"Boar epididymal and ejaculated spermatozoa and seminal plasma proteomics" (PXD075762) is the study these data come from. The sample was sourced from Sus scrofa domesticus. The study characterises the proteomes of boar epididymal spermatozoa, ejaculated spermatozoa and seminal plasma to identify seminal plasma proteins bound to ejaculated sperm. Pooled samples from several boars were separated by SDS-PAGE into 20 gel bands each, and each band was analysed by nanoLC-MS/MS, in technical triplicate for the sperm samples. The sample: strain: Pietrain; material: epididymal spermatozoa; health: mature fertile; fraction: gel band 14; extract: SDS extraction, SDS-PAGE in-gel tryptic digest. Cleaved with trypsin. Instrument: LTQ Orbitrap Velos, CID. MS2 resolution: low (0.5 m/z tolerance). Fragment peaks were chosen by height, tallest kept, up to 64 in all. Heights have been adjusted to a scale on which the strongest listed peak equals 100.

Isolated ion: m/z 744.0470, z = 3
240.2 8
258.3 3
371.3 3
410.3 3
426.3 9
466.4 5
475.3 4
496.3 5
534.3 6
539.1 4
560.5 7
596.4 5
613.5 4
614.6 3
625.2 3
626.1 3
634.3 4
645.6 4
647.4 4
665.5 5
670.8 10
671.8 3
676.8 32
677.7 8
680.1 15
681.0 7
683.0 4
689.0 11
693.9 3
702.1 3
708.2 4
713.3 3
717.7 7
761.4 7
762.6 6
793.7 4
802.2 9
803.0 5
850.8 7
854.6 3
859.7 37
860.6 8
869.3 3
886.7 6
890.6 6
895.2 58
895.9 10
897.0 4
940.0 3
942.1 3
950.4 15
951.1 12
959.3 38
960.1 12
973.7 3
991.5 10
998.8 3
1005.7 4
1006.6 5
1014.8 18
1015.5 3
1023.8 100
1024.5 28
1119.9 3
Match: AIEQADLLQEKTENIYHSK (prob. 0.99)
Formula: C97H156N26O34
Calculated monoisotopic mass: 2229.1277 Da
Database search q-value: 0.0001
From protein: AP complex subunit sigma (AP1S2, A0A8D0JGX3)
Position in protein: 136-154
Order taken from the database: A1-I2, Q9-E10, H17-K19
Peaks accounted for: 371.3 = y3; 534.3 = y4; 560.5 = y9^2+; 647.4 = y5; 670.8 = b12^2+; 676.8 = y17-H2O^3+; 680.1 = y11-H2O^2+; 689.0 = y11^2+; 761.4 = y6; 802.2 = y13^2+; 854.6 = b8; 859.7 = y14^2+; 890.6 = y7; 895.2 = y15^2+; 950.4 = y16-H2O^2+ or y16-NH3^2+; 959.3 = y16^2+; 991.5 = y8; 1014.8 = y17-H2O^2+; 1023.8 = y17^2+